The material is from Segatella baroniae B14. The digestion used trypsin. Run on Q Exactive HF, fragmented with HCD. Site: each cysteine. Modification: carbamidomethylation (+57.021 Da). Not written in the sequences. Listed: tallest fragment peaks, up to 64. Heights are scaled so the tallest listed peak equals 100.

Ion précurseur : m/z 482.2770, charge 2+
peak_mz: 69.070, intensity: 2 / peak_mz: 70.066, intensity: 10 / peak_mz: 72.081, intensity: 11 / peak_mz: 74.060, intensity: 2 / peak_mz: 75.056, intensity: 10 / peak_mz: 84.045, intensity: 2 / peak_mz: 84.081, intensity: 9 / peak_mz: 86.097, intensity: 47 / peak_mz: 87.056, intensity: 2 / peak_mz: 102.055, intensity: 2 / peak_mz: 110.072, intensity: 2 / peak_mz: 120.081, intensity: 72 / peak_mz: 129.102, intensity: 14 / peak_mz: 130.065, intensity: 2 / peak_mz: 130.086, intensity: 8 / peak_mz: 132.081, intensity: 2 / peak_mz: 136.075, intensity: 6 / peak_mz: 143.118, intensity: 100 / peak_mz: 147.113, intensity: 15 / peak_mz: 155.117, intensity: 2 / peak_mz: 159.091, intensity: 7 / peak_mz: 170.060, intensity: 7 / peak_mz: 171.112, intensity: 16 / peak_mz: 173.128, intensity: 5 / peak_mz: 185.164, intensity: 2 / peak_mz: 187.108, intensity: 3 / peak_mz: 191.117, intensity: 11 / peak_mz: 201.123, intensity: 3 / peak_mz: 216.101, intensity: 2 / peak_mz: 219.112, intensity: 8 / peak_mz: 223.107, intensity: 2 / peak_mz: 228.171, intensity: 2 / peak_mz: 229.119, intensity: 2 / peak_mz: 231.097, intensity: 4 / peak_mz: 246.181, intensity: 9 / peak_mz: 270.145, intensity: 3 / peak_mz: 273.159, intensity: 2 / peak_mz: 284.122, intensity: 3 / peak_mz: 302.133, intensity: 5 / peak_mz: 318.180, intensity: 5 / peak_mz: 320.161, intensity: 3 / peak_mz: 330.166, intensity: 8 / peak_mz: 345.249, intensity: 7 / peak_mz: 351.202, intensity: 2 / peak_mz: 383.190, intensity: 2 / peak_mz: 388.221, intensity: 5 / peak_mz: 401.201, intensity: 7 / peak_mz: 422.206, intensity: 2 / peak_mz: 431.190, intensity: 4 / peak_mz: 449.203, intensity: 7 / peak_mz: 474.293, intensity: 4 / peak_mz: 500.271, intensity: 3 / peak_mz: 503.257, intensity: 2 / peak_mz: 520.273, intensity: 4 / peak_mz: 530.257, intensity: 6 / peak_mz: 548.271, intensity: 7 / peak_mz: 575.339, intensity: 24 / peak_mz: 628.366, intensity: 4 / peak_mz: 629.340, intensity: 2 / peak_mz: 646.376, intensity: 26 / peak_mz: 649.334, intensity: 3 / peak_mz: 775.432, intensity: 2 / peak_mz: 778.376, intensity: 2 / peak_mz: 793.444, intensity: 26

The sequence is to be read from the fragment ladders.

With a charge of 2+, the precursor at m/z 482.2770 amounts to 962.539 Da as a neutral molecule.

Reading from the C-terminal end, the y series starts at water plus a proton (19.018):
y1 147.113: +128.095 = K
y2 246.181: +99.068 = V
y3 345.249: +99.068 = V
y4 474.293: +129.044 = E
y5 575.339: +101.046 = T
y6 646.376: +71.037 = A
y7 793.444: +147.068 = F
Interval from the last y ion to the full peptide (MH+): 170.10 = tentatively A + V, or G + L/I, order unknown

b ladder, starting at 1.007 for a proton, read from the N-terminus:
b2 171.112: +170.105 = tentatively A + V, or G + L/I, order unknown
b3 318.180: +147.068 = F

Putting the steps together: <gap 170.105>FATEVVK. This is not a full sequence.

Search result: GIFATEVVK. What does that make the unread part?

170.105 = GI (calculated 170.106)
Total: 962.544 Da calculated, 962.539 Da from the precursor.

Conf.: firm, 99%
Ion assignments:
mz,ion
143.118,a2
120.081,immonium F
86.097,immonium L/I
793.444,y7
646.376,y6
575.339,y5
171.112,b2
147.113,y1
129.102,y1-H2O
191.117,int. FA-CO
72.081,immonium V
84.081,immonium K-NH3
246.181,y2
130.086,y1-NH3
219.112,int. FA
330.166,int. TEV
401.201,int. ATEV
449.203,int. FATE
345.249,y3
318.180,b3
302.133,int. ATE
388.221,y7-H2O++
474.293,y4
628.366,y6-H2O
231.097,int. TE
284.122,int. ATE-H2O
320.161,int. FAT
201.123,int. EV-CO
84.045,immonium E-H2O
775.432,y7-H2O
102.055,immonium E
229.119,int. EV
228.171,y2-H2O
74.060,immonium T